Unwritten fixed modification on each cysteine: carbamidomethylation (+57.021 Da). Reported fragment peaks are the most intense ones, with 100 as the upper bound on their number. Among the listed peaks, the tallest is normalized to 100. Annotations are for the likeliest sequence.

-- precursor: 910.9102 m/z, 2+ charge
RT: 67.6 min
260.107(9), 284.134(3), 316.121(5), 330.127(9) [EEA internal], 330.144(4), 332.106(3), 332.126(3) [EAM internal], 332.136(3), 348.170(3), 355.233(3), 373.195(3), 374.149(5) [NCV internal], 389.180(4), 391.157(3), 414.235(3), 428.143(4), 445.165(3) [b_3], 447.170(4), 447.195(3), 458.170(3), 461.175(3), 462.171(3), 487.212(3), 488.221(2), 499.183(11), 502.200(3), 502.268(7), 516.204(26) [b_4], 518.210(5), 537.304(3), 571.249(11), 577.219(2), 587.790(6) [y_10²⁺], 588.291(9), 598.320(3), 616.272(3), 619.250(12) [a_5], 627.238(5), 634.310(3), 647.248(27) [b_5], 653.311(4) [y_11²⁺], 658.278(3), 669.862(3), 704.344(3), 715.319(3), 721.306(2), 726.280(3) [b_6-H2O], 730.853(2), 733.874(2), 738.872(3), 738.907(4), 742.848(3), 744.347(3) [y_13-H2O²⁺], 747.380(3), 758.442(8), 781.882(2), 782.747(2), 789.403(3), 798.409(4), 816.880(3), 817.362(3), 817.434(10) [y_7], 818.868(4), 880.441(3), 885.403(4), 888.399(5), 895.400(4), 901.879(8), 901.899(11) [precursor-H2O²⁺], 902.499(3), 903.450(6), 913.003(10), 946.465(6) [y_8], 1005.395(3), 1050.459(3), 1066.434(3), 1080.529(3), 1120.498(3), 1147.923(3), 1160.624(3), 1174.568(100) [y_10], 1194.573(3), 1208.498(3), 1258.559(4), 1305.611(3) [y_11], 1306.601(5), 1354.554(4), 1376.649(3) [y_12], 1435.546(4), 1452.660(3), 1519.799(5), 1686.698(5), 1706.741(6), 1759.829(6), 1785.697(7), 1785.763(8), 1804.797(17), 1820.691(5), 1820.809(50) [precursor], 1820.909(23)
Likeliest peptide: WEEAMPMEGNCVLVR (0.90)
Chemical formula: C77H121N21O24S3 | Calculated mass: 1819.8055 Da | Error: +0.2 ppm | Share of listed intensity explained: 43% | Backbone bonds with an ion: 5 of 14

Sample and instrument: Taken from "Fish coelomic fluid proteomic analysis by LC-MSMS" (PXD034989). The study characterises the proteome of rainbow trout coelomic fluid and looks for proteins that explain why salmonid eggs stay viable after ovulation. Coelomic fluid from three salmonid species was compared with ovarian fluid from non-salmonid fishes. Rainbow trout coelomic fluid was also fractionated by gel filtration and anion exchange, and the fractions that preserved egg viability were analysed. Digestion protease: trypsin. Instrument = timsTOF Pro.